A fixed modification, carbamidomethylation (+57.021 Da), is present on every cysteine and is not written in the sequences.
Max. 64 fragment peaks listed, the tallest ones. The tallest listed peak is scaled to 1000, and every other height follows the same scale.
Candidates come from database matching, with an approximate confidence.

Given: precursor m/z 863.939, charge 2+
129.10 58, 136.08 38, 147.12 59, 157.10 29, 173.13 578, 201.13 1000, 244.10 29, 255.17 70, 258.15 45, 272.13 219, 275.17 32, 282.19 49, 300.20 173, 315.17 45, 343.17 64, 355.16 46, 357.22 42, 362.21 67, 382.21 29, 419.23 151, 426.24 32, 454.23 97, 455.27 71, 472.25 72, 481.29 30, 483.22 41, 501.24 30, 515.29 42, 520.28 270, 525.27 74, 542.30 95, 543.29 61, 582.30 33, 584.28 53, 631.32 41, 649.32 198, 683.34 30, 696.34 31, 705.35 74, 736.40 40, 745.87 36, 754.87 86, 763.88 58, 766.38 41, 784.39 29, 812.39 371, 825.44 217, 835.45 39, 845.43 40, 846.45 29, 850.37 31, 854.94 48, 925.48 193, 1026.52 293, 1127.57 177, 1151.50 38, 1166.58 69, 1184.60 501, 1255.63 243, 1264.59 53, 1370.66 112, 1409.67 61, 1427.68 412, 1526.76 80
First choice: SLVGDAGTTLYETGSQK
Probability: 99%
Alternative assignments: none
Elemental formula: C73H119N19O29
Monoisotopic mass: 1725.8421 Da
Explained intensity: 84%
Backbone bonds with an ion: 15 of 16
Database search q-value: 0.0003
Protein match: Diaminopimelate decarboxylase (lysA, A0AAW8R6Z7)
Protein positions: 297-313
Organism: Carnobacterium divergens
Order not shown by the fragments: S1-L2
Fragment matches: y1-H2O at 129.10; imm Y at 136.08; y1 at 147.12; int. VG at 157.10; a2 at 173.13; b2 at 201.13; int. GDA at 244.10; y2-NH3 at 258.15; int. VGD at 272.13; y2 at 275.17; b3-H2O at 282.19; b3 at 300.20; int. VGDA at 343.17; b4 at 357.22; y3 at 362.21; y4 at 419.23; b5-H2O at 454.23; b5 at 472.25; a6 at 515.29; y5 at 520.28; b6-H2O at 525.27; b6 at 543.29; b7-H2O at 582.30; y6-H2O at 631.32; y6 at 649.32; b8-H2O at 683.34; y15-H2O^2 at 754.87; y15^2 at 763.88; b9-H2O at 784.39; y7 at 812.39; precursor-H2O^2 at 854.94; y8 at 925.48; y9 at 1026.52; y10 at 1127.57; y11-H2O at 1166.58; y11 at 1184.60; y12 at 1255.63; y13 at 1370.66; y14-H2O at 1409.67; y14 at 1427.68; y15 at 1526.76

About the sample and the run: Recorded for this sample: material: bacterial cells; medium: meat simulation medium; time: exponential growth phase. Digestion of the proteins employed trypsin. Mass spectrometer Q Exactive HF-X, fragmentation HCD.